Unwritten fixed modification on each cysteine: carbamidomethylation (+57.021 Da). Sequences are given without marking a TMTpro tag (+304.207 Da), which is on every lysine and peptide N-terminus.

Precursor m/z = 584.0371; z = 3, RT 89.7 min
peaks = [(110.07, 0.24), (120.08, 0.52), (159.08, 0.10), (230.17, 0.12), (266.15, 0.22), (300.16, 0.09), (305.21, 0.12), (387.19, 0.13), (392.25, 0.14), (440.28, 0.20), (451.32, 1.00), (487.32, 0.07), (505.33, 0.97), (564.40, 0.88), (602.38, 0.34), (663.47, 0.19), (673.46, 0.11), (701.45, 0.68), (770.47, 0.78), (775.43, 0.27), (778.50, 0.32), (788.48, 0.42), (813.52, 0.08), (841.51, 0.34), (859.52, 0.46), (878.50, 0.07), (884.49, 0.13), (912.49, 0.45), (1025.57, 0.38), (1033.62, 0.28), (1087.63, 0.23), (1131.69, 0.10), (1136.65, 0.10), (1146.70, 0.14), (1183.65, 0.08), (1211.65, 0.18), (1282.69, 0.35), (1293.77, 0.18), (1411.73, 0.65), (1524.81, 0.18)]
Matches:
#1 SLPVSALDVLK (confidence 99%)
PTMs: only the fixed ones | Calculated monoisotopic mass: 1749.0897 Da | Error: -0.1 ppm | Intensity explained: 61% | Backbone bonds with an ion: 10 of 10 | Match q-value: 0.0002 | Protein: 5-taurinomethyluridine-[tRNA] synthase subunit MTO1, mitochondrial (Mto1, A6I1J8) | Species: Rattus norvegicus | Neutral mass: 1749.089 Da | Order not fixed by the main ion series: none
Fragment assignments:
* 159.08 = internal-SA
* 300.16 = internal-ALD
* 305.21 = whole tag
* 387.19 = internal-SALD
* 392.25 = b1
* 451.32 = y1
* 487.32 = b2-H2O
* 505.33 = b2
* 564.40 = y2
* 602.38 = b3
* 663.47 = y3
* 673.46 = a4
* 701.45 = b4
* 770.47 = b5-H2O
* 778.50 = y4
* 788.48 = b5
* 841.51 = b6-H2O
* 859.52 = b6
* 1087.63 = b8
* 1131.69 = y8-NH3

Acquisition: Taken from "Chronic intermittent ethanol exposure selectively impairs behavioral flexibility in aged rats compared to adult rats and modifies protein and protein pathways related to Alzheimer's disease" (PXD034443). organism=Rattus norvegicus. The sample: material: hippocampus; time: young adult (8 weeks old at start); tmt mix: ethanol gavage and water gavage rats; fraction: 14. Proteolytic enzyme: trypsin. The mass spectrometer used for acquisition was Q Exactive HF.